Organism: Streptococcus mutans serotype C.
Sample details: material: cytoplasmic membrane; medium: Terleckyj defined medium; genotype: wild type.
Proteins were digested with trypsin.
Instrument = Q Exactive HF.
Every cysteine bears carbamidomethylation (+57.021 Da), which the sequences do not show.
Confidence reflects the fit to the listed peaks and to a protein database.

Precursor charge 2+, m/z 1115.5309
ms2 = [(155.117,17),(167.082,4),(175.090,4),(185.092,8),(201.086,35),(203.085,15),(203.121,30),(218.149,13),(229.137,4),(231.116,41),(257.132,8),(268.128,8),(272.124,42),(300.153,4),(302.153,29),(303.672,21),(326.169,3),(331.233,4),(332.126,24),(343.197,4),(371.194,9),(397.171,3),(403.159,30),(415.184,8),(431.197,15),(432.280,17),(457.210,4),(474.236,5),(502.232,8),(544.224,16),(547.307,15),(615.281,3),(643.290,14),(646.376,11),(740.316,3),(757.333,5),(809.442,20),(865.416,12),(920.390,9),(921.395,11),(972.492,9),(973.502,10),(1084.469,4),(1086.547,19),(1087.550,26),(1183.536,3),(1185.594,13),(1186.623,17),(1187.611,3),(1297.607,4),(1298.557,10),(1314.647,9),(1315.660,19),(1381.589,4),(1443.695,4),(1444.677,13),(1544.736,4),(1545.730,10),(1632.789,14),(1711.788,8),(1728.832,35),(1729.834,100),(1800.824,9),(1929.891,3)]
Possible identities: {"VMAEAPSTEEVNYYVDTIAK": "99%"}
Calculated monoisotopic mass: 2229.0511 Da; Precursor error: -1.7 ppm; Bond coverage: 15 of 19; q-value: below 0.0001; Source protein: Phosphoglucosamine mutase (glmM, Q8DTC6); Neutral mass: 2229.047 Da; Stretches of unproven order: V1-M2, P6-S7, E10-V11, A19-K20
Ions assigned:
* 218.149 = y2+
* 331.233 = y3+
* 432.280 = y4+
* 547.307 = y5+
* 646.376 = y6+
* 809.442 = y7+
* 972.492 = y8+
* 1086.547 = y9+
* 1314.647 = y11+
* 1443.695 = y12+
* 1544.736 = y13+
* 1728.832 = y15+
* 231.116 = b2+
* 302.153 = b3+
* 431.197 = b4+
* 502.232 = b5+
* 1711.788 = y15-NH3+
* 203.121 = a2+
* 474.236 = a5+
* 272.124 = int AEA
* 332.126 = int MAE
* 415.184 = int PSTE
* 544.224 = int PSTEE
* 643.290 = int PSTEEV
* 973.502 = y8+ 13C